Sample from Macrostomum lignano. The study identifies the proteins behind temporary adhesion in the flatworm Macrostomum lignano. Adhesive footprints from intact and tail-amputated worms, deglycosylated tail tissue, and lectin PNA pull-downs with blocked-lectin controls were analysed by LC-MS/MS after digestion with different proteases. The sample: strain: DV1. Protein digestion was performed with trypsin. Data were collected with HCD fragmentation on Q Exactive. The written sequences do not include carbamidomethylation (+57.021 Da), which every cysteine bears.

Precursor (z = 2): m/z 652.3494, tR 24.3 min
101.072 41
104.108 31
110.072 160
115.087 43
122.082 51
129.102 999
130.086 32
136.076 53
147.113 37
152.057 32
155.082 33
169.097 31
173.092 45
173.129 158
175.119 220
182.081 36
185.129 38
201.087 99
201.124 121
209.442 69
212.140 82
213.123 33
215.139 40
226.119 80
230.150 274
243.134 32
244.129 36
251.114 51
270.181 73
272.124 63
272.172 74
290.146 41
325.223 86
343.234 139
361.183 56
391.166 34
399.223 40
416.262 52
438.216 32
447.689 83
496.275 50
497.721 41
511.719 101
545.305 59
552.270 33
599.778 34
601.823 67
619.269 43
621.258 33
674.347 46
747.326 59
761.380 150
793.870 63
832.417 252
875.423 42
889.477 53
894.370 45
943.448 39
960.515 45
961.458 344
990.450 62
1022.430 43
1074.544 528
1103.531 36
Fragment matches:
- 175.119: y1
- 416.262: y3
- 545.305: y4
- 674.347: y5
- 761.380: y6
- 832.417: y7
- 961.458: y8
- 1074.544: y9
- 601.823: y10(2+)
- 230.150: b2
- 343.234: b3
- 943.448: y8-H2O
- 212.140: b2-H2O
- 213.123: b2-NH3
- 325.223: b3-H2O
- 101.072: immonium Q
Likeliest peptide: TKLEASEELQR
Confidence: very high
Mods: none
Theoretical neutral mass: 1302.6779 Da
Precursor mass error: +4.8 ppm
Matched intensity: 40%